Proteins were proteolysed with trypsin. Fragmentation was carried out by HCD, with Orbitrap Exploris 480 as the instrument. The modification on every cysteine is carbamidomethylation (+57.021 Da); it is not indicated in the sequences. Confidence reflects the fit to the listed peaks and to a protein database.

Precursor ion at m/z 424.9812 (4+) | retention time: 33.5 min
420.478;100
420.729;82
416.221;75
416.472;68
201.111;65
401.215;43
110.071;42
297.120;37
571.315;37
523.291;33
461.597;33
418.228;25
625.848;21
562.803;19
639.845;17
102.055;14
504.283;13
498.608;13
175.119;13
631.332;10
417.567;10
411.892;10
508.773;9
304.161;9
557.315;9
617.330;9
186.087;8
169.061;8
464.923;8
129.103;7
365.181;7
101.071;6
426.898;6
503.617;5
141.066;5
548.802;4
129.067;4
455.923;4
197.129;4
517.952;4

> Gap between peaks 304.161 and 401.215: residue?
gap=97.054; residue=proline (P); residue mass=97.053

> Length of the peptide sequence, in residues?
14 amino acid residues.

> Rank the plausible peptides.
EGQIPRPRPQHPER
Posterior probability: 99%

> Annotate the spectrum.
imm Q at 101.071; a1+ at 102.055; imm H at 110.071; b2-H2O+ at 169.061; y1+ at 175.119; GQ internal at 186.087; y3++ at 201.111; b3-H2O+ at 297.120; y2+ at 304.161; y3+ at 401.215; p-H2O++++ at 420.478; p-H2O++++ iso1 at 420.729; y11+++ at 461.597; y12+++ at 504.283; y8++ at 508.773; y13+++ at 523.291; b10-H2O++ at 571.315; b11-H2O++ at 639.845